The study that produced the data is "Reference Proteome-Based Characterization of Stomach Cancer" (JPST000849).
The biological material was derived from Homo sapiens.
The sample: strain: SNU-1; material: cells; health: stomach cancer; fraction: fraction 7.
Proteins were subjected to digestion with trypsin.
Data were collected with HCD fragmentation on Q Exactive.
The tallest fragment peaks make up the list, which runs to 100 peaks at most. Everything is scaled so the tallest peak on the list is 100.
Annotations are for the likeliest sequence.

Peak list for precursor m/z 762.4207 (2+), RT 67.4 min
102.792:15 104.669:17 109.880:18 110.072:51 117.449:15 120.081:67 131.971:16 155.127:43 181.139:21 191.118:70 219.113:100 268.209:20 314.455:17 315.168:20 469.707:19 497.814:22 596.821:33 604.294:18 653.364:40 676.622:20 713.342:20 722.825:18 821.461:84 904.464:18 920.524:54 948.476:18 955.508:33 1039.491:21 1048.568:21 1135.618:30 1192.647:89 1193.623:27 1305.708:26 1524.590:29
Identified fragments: 155.127 = y1 +K[Label:13C(6)15N(2)]; 268.209 = y2 +I; 821.461 = y7; 920.524 = y8 +V; 1048.568 = y9 +Q; 1135.618 = y10 +S; 1192.647 = y11 +G; 596.821 = y11²⁺; 1305.708 = y12 +I; 653.364 = y12²⁺; 219.113 = b2 +FA; 1039.491 = b10-NH3; 191.118 = a2; 110.072 = immonium H; 120.081 = immonium F
Leading candidate: FAIGSQVSEHSIIK[Label:13C(6)15N(2)] (firm, 99%)
Mods: a heavy SILAC label on K14
Chemical formula: C62[13C]6H110N16[15N]2O21
Calculated mass: 1522.8235 Da
Bond coverage: 8 of 13
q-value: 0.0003
Organism: Homo sapiens